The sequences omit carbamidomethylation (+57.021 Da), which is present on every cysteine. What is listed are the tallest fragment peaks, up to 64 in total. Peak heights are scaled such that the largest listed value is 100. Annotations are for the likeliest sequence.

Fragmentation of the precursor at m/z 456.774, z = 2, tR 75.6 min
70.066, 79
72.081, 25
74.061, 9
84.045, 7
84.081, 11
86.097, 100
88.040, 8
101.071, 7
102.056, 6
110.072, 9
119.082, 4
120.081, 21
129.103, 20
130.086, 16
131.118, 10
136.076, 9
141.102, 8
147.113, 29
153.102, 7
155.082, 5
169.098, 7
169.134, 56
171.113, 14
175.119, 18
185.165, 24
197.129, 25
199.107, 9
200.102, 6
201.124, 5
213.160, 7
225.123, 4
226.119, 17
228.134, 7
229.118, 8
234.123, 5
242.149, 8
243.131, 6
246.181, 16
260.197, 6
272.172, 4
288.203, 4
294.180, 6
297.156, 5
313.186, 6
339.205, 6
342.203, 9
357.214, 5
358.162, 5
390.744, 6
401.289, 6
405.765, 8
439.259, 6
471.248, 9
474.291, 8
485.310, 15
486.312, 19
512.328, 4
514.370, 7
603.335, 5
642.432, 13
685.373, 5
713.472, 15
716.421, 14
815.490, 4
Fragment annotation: 70.066 is imm. P, 72.081 is imm. V, 84.045 is imm. E-18, 84.081 is imm. K-17, 86.097 is imm. L/I, 102.056 is imm. E, 129.103 is y(1)-18, 130.086 is y(1)-17, 147.113 is y(1), 169.134 is a(2), 185.165 is VI-28 internal, 197.129 is b(2), 201.124 is EV-28 internal, 213.160 is VI internal, 229.118 is EV internal, 246.181 is y(2), 342.203 is VIE internal, 357.214 is y(3)-18, 358.162 is EVE internal, 439.259 is b(4), 471.248 is IEVE internal, 474.291 is y(4), 603.335 is y(5), 716.421 is y(6), 815.490 is y(7)
Best hit: PVIEVEVK
Reliability: high
Elemental formula: C42H73N9O13; Intensity explained: 60%; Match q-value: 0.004; Protein's organism: Caenorhabditis elegans; Measured neutral mass: 911.533 Da

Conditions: The study covers Caenorhabditis elegans and Homo sapiens. Peptides were generated by digestion with trypsin. Note that the data were acquired on Q Exactive HF with HCD fragmentation.